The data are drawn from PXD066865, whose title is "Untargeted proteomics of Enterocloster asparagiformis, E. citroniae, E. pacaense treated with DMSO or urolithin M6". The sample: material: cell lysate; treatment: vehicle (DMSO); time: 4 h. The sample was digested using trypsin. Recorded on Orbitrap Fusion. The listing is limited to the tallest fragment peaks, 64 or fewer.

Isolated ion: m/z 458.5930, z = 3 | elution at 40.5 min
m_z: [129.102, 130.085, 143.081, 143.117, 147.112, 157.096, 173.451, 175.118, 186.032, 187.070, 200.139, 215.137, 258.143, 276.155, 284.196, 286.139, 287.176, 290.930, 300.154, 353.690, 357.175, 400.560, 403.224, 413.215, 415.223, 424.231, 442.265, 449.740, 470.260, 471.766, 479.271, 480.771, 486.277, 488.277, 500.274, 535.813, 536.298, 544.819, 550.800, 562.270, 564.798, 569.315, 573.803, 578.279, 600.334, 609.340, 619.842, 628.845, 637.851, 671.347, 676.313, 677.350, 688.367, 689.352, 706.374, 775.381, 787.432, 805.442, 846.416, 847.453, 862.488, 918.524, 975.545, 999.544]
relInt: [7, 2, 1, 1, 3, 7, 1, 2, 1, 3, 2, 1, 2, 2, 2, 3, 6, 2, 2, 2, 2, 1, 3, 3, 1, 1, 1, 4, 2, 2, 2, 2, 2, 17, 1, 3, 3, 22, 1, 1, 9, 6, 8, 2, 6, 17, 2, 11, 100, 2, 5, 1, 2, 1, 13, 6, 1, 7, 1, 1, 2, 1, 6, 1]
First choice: VGELGLVHRHEK, probability 99%
PTMs: none; Calculated monoisotopic mass: 1372.7575 Da; Intensity explained: 73%; Measured neutral mass: 1372.757 Da
What each peak is:
* 147.112 = y(1)
* 276.155 = y(2)
* 413.215 = y(3)
* 569.315 = y(4)
* 706.374 = y(5)
* 353.690 = y(5)^2
* 918.524 = y(7)
* 975.545 = y(8)
* 488.277 = y(8)^2
* 544.819 = y(9)^2
* 609.340 = y(10)^2
* 637.851 = y(11)^2
* 157.096 = b(2)
* 286.139 = b(3)
* 130.085 = y(1)-17
* 688.367 = y(5)-18
* 689.352 = y(5)-17
* 479.271 = y(8)-18^2
* 535.813 = y(9)-18^2
* 600.334 = y(10)-18^2
* 628.845 = y(11)-18^2
* 129.102 = a(2)
* 258.143 = a(3)
* 187.070 = int(GE)
* 284.196 = int(LGL)
* 300.154 = int(GEL)
* 357.175 = int(GELG)